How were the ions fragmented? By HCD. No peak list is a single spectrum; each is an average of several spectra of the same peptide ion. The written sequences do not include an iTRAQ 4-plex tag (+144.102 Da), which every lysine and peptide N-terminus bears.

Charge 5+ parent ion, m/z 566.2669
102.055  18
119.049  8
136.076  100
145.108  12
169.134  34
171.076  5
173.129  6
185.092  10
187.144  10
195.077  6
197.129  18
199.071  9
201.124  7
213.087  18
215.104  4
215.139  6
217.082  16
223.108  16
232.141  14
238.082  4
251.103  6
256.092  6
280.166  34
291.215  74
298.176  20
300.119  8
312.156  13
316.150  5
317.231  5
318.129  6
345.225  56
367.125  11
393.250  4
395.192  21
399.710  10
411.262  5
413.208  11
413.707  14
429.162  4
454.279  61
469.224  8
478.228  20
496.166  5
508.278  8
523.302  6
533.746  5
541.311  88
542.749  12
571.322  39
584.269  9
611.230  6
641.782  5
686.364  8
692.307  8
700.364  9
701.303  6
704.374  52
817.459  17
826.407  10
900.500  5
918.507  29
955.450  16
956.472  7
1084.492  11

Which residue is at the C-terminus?
Residue: lysine (K).

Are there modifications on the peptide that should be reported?
The answer is yes: phosphorylation on S6.

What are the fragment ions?
291.22 y1, 454.28 y2, 541.31 y3, 704.37 y4, 817.46 y5, 918.51 y6, 232.14 b1, 345.23 b2, 571.32 b4, 700.36 b5, 523.30 y3-H2O, 686.36 y4-H2O, 900.50 y6-H2O, 826.41 b7-H3PO4, 955.45 b8-H3PO4, 1084.49 b9-H3PO4, 317.23 a2, 169.13 int(PV-CO), 173.13 int(TV-CO), 185.09 int(DP-CO), 187.14 int(TL-CO), 197.13 int(PV), 199.07 int(TD-H2O), 201.12 int(TV), 213.09 int(DP), 215.10 int(VD), 215.14 int(TL), 217.08 int(TD), 223.11 int(YS-CO), 251.10 int(YS), 280.17 int(PVT-H2O), 298.18 int(PVT), 300.12 int(TDT-H2O), 312.16 int(VDP), 316.15 int(DTV), 318.13 int(TDT), 411.26 int(PVTL), 413.21 int(TVDP), 469.22 int(LPEE), 102.06 E immonium, 136.08 Y immonium, 145.11 tag ion

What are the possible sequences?
SLPEES(+79.97)GEETDTVDPVTLYSYK [high]